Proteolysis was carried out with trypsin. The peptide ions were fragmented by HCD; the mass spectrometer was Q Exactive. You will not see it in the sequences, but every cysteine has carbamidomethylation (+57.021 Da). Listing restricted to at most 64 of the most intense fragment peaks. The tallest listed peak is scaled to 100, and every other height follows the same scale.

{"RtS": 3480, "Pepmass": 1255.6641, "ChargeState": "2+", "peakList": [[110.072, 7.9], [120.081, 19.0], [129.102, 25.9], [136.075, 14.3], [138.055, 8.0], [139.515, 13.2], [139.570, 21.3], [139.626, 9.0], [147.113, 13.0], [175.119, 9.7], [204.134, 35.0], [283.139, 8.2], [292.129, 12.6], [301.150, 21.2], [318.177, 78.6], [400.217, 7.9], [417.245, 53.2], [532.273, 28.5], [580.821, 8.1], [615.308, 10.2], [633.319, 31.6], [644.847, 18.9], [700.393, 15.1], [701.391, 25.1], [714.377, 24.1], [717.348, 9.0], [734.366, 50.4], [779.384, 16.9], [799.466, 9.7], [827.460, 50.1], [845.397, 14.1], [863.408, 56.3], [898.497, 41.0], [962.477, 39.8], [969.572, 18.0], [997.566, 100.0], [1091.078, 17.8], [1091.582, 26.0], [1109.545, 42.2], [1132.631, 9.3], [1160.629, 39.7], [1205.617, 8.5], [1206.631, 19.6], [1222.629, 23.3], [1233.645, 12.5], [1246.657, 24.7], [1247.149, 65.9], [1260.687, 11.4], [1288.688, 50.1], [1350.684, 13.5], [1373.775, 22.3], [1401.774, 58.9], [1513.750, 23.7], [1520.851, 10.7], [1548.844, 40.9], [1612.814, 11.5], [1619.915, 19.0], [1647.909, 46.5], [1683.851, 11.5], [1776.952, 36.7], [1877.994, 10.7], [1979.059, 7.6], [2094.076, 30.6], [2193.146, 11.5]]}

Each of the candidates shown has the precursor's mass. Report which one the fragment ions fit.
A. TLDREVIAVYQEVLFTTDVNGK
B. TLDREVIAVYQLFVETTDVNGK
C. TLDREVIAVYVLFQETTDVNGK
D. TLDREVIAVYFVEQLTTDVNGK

Select B (TLDREVIAVYQLFVETTDVNGK). Ion matches (b and y): 26 for A, 33 for B, 25 for C and 23 for D.

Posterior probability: 0.99
Assigned peaks:
b9+: 997.566
y3+: 318.177
prec-NH3++: 1247.149
b12+: 1401.774
y8+: 863.408
y4+: 417.245
y7+: 734.366
b7+: 827.460
b11+: 1288.688
b14+: 1647.909
y10+: 1109.545
b8+: 898.497
b13+: 1548.844
y9+: 962.477
b10+: 1160.629
b15+: 1776.952
y2+: 204.134
y6+: 633.319
b18+: 2094.076
y5+: 532.273
y19++ 13C: 1091.582
y1-H2O+: 129.102
b12++: 701.391
prec-H2O++: 1246.657
b6+: 714.377
y13+: 1513.750
y11+: 1222.629
a12+: 1373.775
y3-NH3+: 301.150
a14+: 1619.915
F immonium: 120.081
b11++: 644.847
a9+: 969.572
y19++: 1091.078
Y immonium: 136.075
y8-H2O+: 845.397
y12+: 1350.684
y1+: 147.113
int(YQ): 292.129
y15+: 1683.851
b19+: 2193.146
y14+: 1612.814
a11+: 1260.687
a13+: 1520.851
b16+: 1877.994
b5+: 615.308
a7+: 799.466
a10+: 1132.631
y4-NH3+: 400.217
b17+: 1979.059